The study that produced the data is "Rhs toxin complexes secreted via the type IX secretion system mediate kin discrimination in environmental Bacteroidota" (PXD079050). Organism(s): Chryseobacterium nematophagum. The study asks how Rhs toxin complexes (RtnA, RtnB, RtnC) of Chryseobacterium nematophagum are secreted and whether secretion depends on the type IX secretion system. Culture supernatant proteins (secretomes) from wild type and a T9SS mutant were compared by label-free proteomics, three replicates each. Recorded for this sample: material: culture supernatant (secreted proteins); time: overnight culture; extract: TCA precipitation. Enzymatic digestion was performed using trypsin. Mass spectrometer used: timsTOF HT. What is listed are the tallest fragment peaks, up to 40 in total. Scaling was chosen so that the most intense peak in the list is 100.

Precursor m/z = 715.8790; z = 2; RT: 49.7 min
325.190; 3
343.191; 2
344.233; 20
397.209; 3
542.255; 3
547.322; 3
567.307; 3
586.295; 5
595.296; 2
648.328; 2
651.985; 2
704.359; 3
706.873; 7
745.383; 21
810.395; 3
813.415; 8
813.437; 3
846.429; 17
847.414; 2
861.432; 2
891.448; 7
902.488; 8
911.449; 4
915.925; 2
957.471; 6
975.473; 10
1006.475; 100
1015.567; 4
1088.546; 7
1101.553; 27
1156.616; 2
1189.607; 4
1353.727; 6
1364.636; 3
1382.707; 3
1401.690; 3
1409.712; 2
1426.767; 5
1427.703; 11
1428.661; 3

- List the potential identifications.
  LGATLETPTWWR (prob. 0.99)

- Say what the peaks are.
  325.190 = b4-H2O, 343.191 = y2-H2O, 586.295 = y9-H2O 2+, 648.328 = y4, 706.873 = p-H2O 2+, 745.383 = y5, 846.429 = y6, 957.471 = y7-H2O, 975.473 = y7, 1088.546 = y8, 1189.607 = y9

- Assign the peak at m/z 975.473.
  You are looking at y7 at m/z 975.473, which corresponds to the last 7 residues (ETPTWWR), charge 1+.

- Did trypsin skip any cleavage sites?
  None were missed.